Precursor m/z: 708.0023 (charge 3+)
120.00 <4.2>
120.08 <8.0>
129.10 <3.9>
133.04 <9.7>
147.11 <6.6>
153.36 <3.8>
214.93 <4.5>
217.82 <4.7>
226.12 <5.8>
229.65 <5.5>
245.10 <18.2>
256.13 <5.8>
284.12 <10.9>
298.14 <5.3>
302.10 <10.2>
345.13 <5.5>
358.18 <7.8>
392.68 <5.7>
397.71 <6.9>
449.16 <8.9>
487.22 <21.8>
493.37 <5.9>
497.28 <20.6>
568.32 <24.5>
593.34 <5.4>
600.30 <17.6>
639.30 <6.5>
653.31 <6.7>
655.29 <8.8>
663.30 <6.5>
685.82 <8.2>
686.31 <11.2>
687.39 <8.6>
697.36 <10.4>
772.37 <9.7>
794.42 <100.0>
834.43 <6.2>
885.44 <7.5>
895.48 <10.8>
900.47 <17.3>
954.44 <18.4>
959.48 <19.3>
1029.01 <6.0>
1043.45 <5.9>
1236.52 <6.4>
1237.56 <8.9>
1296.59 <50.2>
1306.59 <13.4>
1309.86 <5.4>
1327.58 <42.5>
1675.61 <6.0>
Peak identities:
| m/z | ion |
|---|---|
| 133.04 | immonium C(cam) |
| 284.12 | internal PGE |
| 358.18 | internal IPM[+15.9949] |
| 397.71 | y7 2+ |
| 487.22 | internal PM[+15.9949]LE |
| 497.28 | y4 |
| 568.32 | y5 |
| 600.30 | internal PM[+15.9949]LEI |
| 697.36 | y6 |
| 794.42 | y7 |
| 885.44 | b8 |
| 954.44 | y8 |
| 1237.56 | y11 |
Best candidate: DGIPM[+15.9949]LEIPGEC[+57.0215]PEAPQPR
Reliability: good, 90%
Runners-up: none found
Chemical formula: C90H144N24O31S2
Theoretical neutral mass: 2120.9871 Da
Precursor mass error: -0.9 ppm
Bond coverage: 6 of 18
Precursor neutral mass: 2120.985 Da
Order not fixed by the main ion series: D1-I8, P9-E11, P16-R19

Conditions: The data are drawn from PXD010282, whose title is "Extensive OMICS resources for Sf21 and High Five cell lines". Organisms in this study: Spodoptera frugiperda and Trichoplusia ni. Sample details: strain: High Five; material: cells; extract: tryptic peptides, high pH reversed-phase prefractionated; method: MaxQuant Andromeda peak list, HCD FTMS. Proteins were proteolysed with trypsin. Fragment peaks have been charge-reduced to 1+ wherever their charge could be determined.